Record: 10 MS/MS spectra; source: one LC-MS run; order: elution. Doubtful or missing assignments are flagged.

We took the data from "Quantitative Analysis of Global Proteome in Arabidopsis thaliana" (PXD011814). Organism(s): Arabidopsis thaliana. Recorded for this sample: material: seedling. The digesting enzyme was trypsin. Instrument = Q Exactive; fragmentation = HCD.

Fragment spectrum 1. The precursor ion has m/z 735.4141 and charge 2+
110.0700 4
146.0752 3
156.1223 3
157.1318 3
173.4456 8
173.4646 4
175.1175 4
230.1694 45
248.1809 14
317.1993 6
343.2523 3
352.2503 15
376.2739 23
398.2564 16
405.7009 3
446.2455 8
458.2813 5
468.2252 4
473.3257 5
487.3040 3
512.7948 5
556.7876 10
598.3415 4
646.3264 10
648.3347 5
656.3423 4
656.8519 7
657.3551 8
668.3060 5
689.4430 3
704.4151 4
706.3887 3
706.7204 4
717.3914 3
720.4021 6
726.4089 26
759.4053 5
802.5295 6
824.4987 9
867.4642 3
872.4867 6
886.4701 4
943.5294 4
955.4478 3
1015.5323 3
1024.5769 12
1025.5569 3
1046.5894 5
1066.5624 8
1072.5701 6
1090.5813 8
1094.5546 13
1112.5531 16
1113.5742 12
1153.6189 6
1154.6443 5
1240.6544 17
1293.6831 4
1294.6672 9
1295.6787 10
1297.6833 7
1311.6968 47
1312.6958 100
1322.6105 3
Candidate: [TMT6plex]-SEAELLAEK[TMT6plex] plus a sodium ion in place of a proton (+21.982 Da), site not determined [highly likely, 90%]
Precursor neutral mass: 1468.814 Da
Annotated peaks:
376.2739,y1 +K[TMT6plex]
598.3415,y3 +AE[Cation:Na]
824.4987,y5 +LL
1024.5769,y7 +AE
512.7948,y7^2
1153.6189,y8 +E
317.1993,b1 +[TMT6plex]-S
446.2455,b2 +E
646.3264,b4 +AE
759.4053,b5 +L
872.4867,b6 +L
943.5294,b7 +A
1094.5546,b8 +E[Cation:Na]
726.4089,prec-H2O^2
230.1694,intact tag

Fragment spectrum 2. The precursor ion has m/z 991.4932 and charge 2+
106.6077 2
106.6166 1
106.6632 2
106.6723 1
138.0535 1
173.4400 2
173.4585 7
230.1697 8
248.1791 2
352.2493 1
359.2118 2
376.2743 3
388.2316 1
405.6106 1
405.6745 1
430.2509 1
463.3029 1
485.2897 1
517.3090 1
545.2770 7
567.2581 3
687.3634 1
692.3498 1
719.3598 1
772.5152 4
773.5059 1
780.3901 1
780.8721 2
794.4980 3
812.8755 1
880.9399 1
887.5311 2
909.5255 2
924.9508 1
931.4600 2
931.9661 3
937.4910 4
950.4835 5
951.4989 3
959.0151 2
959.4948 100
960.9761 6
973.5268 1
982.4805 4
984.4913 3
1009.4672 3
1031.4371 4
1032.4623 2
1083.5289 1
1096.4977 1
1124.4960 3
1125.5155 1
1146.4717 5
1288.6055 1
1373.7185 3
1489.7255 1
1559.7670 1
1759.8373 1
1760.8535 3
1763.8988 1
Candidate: [TMT6plex]-EADFTTDDM[Oxidation]ILSK[TMT6plex] with a sodium ion in place of a proton (+21.982 Da); the site is not settled [about even, 40%]
Precursor neutral mass: 1980.972 Da
Annotated peaks:
376.2743,y1 +K[TMT6plex]
463.3029,y2 +S
973.5268,y6
719.3598,y10^2
359.2118,b1 +[TMT6plex]-E
430.2509,b2 +A
545.2770,b3 +D
692.3498,b4 +F
1009.4672,b7 +TTD
1146.4717,b8 +D[Cation:Na]
772.5152,y5-CH4SO
909.5255,y6-CH4SO
1373.7185,y10-CH4SO
687.3634,y10-CH4SO^2
1559.7670,y12-CH4SO
959.4948,prec-CH4SO^2
982.4805,prec-H2O^2
230.1697,intact tag

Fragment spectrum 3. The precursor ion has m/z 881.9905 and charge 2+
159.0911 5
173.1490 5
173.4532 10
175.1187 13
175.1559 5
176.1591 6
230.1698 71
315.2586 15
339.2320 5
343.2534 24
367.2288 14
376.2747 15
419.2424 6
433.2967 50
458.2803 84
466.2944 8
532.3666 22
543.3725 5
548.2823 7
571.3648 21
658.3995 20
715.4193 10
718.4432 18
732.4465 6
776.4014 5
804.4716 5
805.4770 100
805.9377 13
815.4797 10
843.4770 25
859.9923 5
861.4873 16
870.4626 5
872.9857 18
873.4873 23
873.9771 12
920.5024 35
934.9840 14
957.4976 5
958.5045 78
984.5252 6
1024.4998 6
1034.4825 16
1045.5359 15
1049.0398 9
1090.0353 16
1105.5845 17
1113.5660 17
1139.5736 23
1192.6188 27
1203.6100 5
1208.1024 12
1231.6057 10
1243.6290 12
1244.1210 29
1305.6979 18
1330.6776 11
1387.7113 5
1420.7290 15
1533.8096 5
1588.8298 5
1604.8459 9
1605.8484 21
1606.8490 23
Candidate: [TMT6plex]-IDISGQN[Deamidated]SWVGK[TMT6plex] [almost certain, 99%]
Modifications: a TMT 6/10/11-plex tag on the N-terminus, deamidation on N7 and a TMT 6/10/11-plex tag on K12
Calculated monoisotopic mass: 1761.9667 Da
Mass error: -0.1 ppm
Explained intensity: 67%
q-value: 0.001
Precursor neutral mass: 1761.966 Da
Order not fixed by the main ion series: none
Annotated peaks:
376.2747,y1 +K[TMT6plex]
433.2967,y2 +G
532.3666,y3 +V
718.4432,y4 +W
805.4770,y5 +S
920.5024,y6 +N[Deamidated]
1105.5845,y8 +GQ
1192.6188,y9 +S
1305.6979,y10 +I
1420.7290,y11 +D
343.2534,b1 +[TMT6plex]-I
458.2803,b2 +D
571.3648,b3 +I
658.3995,b4 +S
715.4193,b5 +G
843.4770,b6 +Q
958.5045,b7 +N[Deamidated]
1045.5359,b8 +S
1231.6057,b9 +W
1330.6776,b10 +V
1387.7113,b11 +G
315.2586,a1
543.3725,a3
815.4797,a6
872.9857,prec-H2O^2
159.0911,imm(W)
230.1698,intact tag
873.4873,prec-H2O^2 M+1

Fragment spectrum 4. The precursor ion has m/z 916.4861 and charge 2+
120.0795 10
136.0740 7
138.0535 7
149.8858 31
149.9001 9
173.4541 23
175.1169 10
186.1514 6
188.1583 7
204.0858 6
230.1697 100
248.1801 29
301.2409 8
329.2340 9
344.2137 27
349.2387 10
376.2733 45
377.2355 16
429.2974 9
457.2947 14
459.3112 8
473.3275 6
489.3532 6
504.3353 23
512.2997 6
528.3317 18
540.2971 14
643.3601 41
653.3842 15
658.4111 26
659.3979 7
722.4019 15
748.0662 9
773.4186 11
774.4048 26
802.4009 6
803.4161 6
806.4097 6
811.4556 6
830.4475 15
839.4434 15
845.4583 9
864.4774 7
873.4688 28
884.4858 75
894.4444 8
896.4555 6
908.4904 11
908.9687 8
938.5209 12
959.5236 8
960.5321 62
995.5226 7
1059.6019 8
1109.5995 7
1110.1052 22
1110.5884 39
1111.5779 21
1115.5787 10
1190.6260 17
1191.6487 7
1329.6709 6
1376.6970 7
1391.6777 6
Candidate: [TMT6plex]-FYLGEVGN[Deamidated]GAAM[Oxidation]K[TMT6plex] [almost certain, 98%]
Modifications: a TMT 6/10/11-plex tag on the N-terminus, deamidation on N8, oxidation on M12 and a TMT 6/10/11-plex tag on K13
Calculated monoisotopic mass: 1830.9592 Da
Mass error: -0.8 ppm
Explained intensity: 37%
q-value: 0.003
Precursor neutral mass: 1830.958 Da
Order not fixed by the main ion series: G4-E5, G9-M12
Annotated peaks:
376.2733,y1 +K[TMT6plex]
722.4019,y5
894.4444,y7 +GN[Deamidated]
377.2355,b1 +[TMT6plex]-F
540.2971,b2 +Y
653.3842,b3 +L
839.4434,b5 +GE
938.5209,b6 +V
995.5226,b7 +G
459.3112,y2-CH4SO
830.4475,y7-CH4SO
1115.5787,y10-CH4SO
349.2387,a1
512.2997,a2
884.4858,prec-CH4SO^2
120.0795,imm(F)
136.0740,imm(Y)
230.1697,intact tag

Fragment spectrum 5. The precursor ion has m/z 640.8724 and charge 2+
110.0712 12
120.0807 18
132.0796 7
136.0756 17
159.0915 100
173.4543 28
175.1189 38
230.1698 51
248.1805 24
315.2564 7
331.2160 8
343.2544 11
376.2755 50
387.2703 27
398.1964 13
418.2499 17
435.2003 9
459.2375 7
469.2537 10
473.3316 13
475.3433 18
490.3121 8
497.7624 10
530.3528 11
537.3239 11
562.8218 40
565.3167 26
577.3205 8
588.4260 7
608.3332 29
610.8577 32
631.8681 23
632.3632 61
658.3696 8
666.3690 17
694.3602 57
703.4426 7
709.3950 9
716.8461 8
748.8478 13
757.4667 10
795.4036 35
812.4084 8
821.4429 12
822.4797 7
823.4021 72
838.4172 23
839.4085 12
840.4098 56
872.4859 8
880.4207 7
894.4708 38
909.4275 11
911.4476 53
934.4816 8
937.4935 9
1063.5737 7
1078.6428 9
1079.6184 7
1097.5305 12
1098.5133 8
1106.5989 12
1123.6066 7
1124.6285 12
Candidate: [TMT6plex]-LVSVEDIVR and a sodium ion in place of a proton (+21.982 Da), position not fixed by the fragments [more likely than not, 65%]
Precursor neutral mass: 1279.730 Da
Annotated peaks:
175.1189,y1 +R
387.2703,y3 +IV
343.2544,b1 +[TMT6plex]-L
757.4667,b5
894.4708,b6 +D[Cation:Na]
315.2564,a1
631.8681,prec-H2O^2
632.3632,prec-NH3^2
230.1698,intact tag

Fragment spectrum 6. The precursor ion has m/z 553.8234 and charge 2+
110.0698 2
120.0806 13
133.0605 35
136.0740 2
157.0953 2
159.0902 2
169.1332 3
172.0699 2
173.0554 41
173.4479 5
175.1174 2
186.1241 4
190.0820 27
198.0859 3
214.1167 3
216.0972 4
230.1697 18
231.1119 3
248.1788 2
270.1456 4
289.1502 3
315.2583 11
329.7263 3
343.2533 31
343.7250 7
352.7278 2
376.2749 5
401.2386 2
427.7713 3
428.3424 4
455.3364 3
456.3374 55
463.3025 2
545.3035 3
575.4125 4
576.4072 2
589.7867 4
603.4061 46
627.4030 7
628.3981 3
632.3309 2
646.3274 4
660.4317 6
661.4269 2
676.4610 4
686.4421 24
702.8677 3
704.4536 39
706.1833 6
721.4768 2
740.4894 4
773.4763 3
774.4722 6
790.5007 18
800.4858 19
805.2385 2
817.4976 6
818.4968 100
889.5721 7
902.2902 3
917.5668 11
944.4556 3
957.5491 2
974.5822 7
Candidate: [TMT6plex]-IIFTNVGN [almost certain, 99%]
Modifications: a TMT 6/10/11-plex tag on the N-terminus
Calculated monoisotopic mass: 1105.6334 Da
Mass error: -1.1 ppm
Explained intensity: 81%
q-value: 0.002
Precursor neutral mass: 1105.632 Da
Specificity: one end was not made by the enzyme
Order not fixed by the main ion series: none
Annotated peaks:
133.0605,y1 +N
190.0820,y2 +G
289.1502,y3 +V
343.2533,b1 +[TMT6plex]-I
456.3374,b2 +I
603.4061,b3 +F
704.4536,b4 +T
818.4968,b5 +N
917.5668,b6 +V
974.5822,b7 +G
172.0699,y2-H2O
173.0554,y2-NH3
686.4421,b4-H2O
800.4858,b5-H2O
315.2583,a1
428.3424,a2
575.4125,a3
676.4610,a4
790.5007,a5
889.5721,a6
157.0953,int(VG)
186.1241,int(NV-CO)
198.0859,int(TN-H2O)
214.1167,int(NV)
216.0972,int(TN)
120.0806,imm(F)
230.1697,intact tag

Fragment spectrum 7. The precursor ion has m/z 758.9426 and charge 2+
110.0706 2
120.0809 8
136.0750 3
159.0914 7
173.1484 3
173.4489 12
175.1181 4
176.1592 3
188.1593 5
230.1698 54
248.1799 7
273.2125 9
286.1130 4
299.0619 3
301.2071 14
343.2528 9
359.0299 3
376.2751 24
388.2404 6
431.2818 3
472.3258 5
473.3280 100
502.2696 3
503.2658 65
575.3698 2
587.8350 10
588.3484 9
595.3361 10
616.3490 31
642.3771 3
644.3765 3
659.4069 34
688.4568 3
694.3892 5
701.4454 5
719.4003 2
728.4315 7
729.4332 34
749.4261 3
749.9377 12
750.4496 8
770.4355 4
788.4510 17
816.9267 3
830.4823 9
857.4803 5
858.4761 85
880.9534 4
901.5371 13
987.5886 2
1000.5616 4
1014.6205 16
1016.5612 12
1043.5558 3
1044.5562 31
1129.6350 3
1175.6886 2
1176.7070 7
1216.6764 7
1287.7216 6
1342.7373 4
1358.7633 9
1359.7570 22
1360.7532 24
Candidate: [TMT6plex]-ASDLLEWPK[TMT6plex] [almost certain, 99%]
Modifications: a TMT 6/10/11-plex tag on the N-terminus and a TMT 6/10/11-plex tag on K9
Calculated monoisotopic mass: 1515.8703 Da
Mass error: +0.2 ppm
Explained intensity: 71%
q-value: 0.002
Precursor neutral mass: 1515.871 Da
Specificity: one end was not made by the enzyme
Order not fixed by the main ion series: none
Annotated peaks:
376.2751,y1 +K[TMT6plex]
473.3280,y2 +P
659.4069,y3 +W
788.4510,y4 +E
901.5371,y5 +L
1014.6205,y6 +L
1129.6350,y7 +D
1216.6764,y8 +S
301.2071,b1 +[TMT6plex]-A
388.2404,b2 +S
503.2658,b3 +D
616.3490,b4 +L
729.4332,b5 +L
858.4761,b6 +E
1044.5562,b7 +W
642.3771,y3-NH3
770.4355,y4-H2O
273.2125,a1
830.4823,a6
1016.5612,a7
749.9377,prec-H2O^2
159.0914,imm(W)
230.1698,intact tag

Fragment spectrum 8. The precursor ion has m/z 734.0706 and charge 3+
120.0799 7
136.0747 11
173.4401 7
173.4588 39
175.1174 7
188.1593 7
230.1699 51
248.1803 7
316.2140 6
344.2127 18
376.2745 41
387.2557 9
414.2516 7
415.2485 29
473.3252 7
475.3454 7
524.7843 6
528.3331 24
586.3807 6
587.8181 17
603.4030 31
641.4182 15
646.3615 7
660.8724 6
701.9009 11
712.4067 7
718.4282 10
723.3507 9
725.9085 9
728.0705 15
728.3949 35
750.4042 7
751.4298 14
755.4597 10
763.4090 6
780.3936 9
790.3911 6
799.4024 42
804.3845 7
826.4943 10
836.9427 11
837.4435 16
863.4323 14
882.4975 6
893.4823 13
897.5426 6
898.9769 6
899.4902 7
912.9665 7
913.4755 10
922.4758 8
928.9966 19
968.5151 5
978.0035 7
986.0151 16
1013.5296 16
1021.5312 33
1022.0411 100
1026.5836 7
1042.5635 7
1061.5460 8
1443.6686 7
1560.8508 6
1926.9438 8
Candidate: no reliable match
Precursor neutral mass: 2199.190 Da

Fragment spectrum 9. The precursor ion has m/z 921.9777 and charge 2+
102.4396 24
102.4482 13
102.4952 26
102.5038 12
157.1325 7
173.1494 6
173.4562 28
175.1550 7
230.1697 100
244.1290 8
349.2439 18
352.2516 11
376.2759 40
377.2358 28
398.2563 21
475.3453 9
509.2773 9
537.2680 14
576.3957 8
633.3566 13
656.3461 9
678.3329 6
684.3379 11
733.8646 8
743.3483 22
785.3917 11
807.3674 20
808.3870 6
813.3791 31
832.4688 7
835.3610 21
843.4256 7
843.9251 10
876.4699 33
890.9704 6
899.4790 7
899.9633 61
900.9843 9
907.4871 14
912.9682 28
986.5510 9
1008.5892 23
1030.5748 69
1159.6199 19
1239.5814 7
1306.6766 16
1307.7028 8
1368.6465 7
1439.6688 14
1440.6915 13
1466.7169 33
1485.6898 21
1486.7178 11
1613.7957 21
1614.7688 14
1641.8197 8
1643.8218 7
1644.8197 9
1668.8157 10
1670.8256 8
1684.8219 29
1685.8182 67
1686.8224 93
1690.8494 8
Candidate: [TMT6plex]-FC[Carbamidomethyl]FEPTSFTVK[TMT6plex] with a sodium ion in place of a proton (+21.982 Da) (unlocalised) [highly likely, 90%]
Precursor neutral mass: 1841.941 Da
Annotated peaks:
376.2759,y1 +K[TMT6plex]
475.3453,y2 +V
576.3957,y3 +T
1008.5892,y7
1159.6199,y8 +E[Cation:Na]
1306.6766,y9 +F
1466.7169,y10 +C[Carbamidomethyl]
733.8646,y10^2
377.2358,b1 +[TMT6plex]-F
537.2680,b2 +C[Carbamidomethyl]
684.3379,b3 +F
835.3610,b4 +E[Cation:Na]
349.2439,a1
509.2773,a2
656.3461,a3
807.3674,a4
912.9682,prec-H2O^2
230.1697,intact tag

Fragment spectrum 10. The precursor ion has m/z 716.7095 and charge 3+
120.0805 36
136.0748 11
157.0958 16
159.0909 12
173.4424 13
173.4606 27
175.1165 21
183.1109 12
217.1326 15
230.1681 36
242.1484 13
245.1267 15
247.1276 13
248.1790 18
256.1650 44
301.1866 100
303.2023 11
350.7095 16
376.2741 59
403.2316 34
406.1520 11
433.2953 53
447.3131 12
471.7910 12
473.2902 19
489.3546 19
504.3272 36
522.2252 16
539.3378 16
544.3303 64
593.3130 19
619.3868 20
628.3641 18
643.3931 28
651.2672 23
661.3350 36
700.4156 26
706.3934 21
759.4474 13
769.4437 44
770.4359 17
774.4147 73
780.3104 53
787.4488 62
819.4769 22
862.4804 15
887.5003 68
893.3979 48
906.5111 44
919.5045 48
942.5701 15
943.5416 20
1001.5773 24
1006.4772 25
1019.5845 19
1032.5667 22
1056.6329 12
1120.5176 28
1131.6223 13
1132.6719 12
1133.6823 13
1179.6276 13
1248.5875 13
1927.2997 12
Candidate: [TMT6plex]-ATAAVGSLQNLIEEW[Dioxidation]ER [highly likely, 90%]
Modifications: a TMT 6/10/11-plex tag on the N-terminus and dioxidation on W15
Calculated monoisotopic mass: 2147.1062 Da
Mass error: +0.2 ppm
Explained intensity: 32%
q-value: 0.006
Precursor neutral mass: 2147.107 Da
Order not fixed by the main ion series: A1-A3, W15-E16
Annotated peaks:
175.1165,y1 +R
522.2252,y3 +W[Dioxidation]E
651.2672,y4 +E
780.3104,y5 +E
893.3979,y6 +I
1006.4772,y7 +L
1120.5176,y8 +N
1248.5875,y9 +Q
473.2902,b3 +[TMT6plex]-ATA
544.3303,b4 +A
643.3931,b5 +V
700.4156,b6 +G
787.4488,b7 +S
769.4437,b7-H2O
759.4474,a7
242.1484,int(AAV)
159.0909,imm(W)
230.1681,intact tag